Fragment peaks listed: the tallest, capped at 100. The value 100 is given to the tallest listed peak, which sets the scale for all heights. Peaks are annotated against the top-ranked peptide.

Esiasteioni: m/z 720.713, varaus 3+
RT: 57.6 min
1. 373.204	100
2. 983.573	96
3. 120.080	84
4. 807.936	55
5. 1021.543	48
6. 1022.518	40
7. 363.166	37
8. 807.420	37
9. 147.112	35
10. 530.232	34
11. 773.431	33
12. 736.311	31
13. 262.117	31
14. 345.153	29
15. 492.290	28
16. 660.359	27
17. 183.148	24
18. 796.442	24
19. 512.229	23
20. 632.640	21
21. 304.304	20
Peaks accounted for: 147.11 [y1 +K]; 373.20 [y3 +PE]; 660.36 [y6 +SSL]; 773.43 [y7 +L]; 983.57 [y9 +PL]; 492.29 [y9^2+]; 807.42 [y15^2+]; 262.12 [b2 +FN]; 363.17 [b3 +T]; 345.15 [b3-H2O]; 796.44 [b8-H2O]; 120.08 [imm(F)]
Proposed sequence: FNTIAPGLM(ox)DTPLLSSLPEK
Confidence: 90%
Competing matches: none
Elemental formula: C97H158N22O31S
Theoretical neutral mass: 2159.1184 Da
Explained intensity: 65%
Bonds covered: 8 of 19

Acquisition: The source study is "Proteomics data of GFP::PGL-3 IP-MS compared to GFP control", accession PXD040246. Sample organism: Caenorhabditis elegans. Conditions of this sample: material: embryos; treatment: heat stress (26 °C); extract: GFP-Trap immunoprecipitation. Enzymatic digestion was performed using trypsin. Mass spectrometer Orbitrap Exploris 480, fragmentation HCD.